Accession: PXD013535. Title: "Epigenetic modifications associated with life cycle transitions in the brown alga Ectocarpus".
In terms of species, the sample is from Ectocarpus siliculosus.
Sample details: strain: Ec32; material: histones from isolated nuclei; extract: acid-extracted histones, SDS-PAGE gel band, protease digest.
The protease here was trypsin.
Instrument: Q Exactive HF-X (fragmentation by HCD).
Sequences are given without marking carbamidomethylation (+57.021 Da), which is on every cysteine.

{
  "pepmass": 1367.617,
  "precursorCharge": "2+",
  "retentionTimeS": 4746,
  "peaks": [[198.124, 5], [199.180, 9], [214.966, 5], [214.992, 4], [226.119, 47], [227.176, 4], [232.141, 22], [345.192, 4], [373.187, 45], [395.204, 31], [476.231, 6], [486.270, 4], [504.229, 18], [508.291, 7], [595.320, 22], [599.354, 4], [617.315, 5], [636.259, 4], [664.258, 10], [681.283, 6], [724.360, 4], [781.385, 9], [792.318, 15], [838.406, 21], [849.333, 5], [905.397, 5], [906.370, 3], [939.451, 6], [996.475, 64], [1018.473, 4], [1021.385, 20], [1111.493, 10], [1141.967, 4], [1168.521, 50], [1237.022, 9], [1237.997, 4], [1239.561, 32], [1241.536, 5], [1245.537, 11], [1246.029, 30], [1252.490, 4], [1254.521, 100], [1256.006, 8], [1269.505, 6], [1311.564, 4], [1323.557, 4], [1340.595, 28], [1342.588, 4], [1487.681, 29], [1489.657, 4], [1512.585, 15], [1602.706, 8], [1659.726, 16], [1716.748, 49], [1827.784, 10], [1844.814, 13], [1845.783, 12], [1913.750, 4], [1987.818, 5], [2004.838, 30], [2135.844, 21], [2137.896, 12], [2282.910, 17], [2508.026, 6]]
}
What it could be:
1. IIPQFMCQGGDFTAGDGTGGESIYGR (confidence 99%)
Theoretical neutral mass: 2733.2163 Da
Intensity explained: 83%
Neutral mass: 2733.219 Da
Stretches of unproven order: P3-Q4, G25-R26
What each peak is: 198.124 (internal-PQ-CO), 199.180 (a2), 226.119 (internal-PQ), 227.176 (b2), 232.141 (y2), 373.187 (internal-PQF), 395.204 (y3), 486.270 (internal-IPQF), 504.229 (internal-PQFM), 508.291 (y4), 595.320 (y5), 599.354 (b5), 664.258 (internal-PQFMC), 724.360 (y6), 781.385 (y7), 792.318 (internal-PQFMCQ), 838.406 (y8), 939.451 (y9), 996.475 (y10), 1018.473 (b8), 1111.493 (y11), 1141.967 (y22++), 1168.521 (y12), 1239.561 (y13), 1245.537 (y24-H2O++), 1246.029 (y24-NH3++), 1254.521 (y24++), 1340.595 (y14), 1487.681 (y15), 1602.706 (y16), 1659.726 (y17), 1716.748 (y18), 1827.784 (y19-NH3), 1844.814 (y19), 1987.818 (y20-NH3), 2004.838 (y20), 2135.844 (y21), 2282.910 (y22), 2508.026 (y24)